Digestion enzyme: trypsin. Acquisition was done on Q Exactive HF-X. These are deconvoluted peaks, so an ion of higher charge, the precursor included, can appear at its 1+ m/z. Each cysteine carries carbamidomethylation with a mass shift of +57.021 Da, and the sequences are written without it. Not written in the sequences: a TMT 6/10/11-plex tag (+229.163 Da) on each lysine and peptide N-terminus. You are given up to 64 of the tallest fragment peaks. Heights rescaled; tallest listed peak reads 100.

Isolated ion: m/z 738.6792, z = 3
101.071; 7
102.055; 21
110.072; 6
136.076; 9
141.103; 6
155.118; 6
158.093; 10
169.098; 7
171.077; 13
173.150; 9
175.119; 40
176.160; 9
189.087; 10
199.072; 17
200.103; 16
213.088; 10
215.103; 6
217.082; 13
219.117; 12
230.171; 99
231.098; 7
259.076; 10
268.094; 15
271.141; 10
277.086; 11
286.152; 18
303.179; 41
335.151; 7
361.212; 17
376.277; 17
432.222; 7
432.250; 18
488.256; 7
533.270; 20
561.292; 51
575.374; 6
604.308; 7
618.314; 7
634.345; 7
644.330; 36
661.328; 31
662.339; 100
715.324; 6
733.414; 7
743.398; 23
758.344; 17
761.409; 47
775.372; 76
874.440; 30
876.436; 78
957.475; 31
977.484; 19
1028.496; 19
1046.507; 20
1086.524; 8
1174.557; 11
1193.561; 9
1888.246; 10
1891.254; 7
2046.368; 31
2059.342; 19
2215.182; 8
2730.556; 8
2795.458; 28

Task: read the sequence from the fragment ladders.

The 3+ precursor at m/z 738.6792 corresponds to a neutral mass of 2213.016 Da.

y ions, from the C-terminus, starting at water plus a proton (19.018):
y1 175.119: +156.101 = R
y2 303.179: +128.060 = Q
y3 432.222: +129.043 = E
y4 533.270: +101.048 = T
y5 604.308: +71.038 = A
y6 661.328: +57.020 = G
y7 775.372: +114.044 = N
y8 874.440: +99.068 = V
Last y -> MH+ (whole peptide): 1339.58 = an open gap

b series read N-terminus first; origin at a proton (1.007):
b1 361.212: +360.205 = M with the terminal +229.16
b2 432.250: +71.038 = A
b3 561.292: +129.042 = E
b4 662.339: +101.047 = T
b5 761.409: +99.070 = V
b6 876.436: +115.027 = D
b7 977.484: +101.048 = T
b9 1193.561: +216.077 = a gap that fits D + T, or E + S (order open)

The complement of y 874.440 lies 147.03 from b 1193.561: M(+15.99)

Combined: MAETVDT[gap 216.077]M(+15.99)VNGATEQR. These steps give only the mass of each gap.

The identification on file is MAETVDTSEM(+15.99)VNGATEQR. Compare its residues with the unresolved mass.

216.077: SE, 216.075 by calculation
Its calculated mass is 2213.014 Da, and the precursor gives 2213.016.

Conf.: firm
Fragment annotation: b4 = 662.339 | tag ion = 230.171 | b6 = 876.436 | y7 = 775.372 | b3 = 561.292 | b5 = 761.409 | y2 = 303.179 | y1 = 175.119 | b4-H2O = 644.330 | y9-CH4SO = 957.475 | y6 = 661.328 | y8 = 874.440 | b5-H2O = 743.398 | imm E = 102.055 | b8-H2O = 1046.507 | y4 = 533.270 | b7 = 977.484 | b2 = 432.250 | y2-NH3 = 286.152 | y7-NH3 = 758.344 | b1 = 361.212 | int(DT-H2O) = 199.072 | int(TS-H2O) = 171.077 | int(DT) = 217.082 | int(EM(+15.99)) = 277.086 | int(ET-H2O) = 213.088 | int(VNG) = 271.141 | int(EM(+15.99)-H2O) = 259.076 | int(TS) = 189.087 | y1-NH3 = 158.093 | b9 = 1193.561 | y10-CH4SO = 1086.524 | int(ET) = 231.098 | y3 = 432.222 | a4 = 634.345 | a5 = 733.414 | imm Q = 101.071 | y5 = 604.308 | int(VD) = 215.103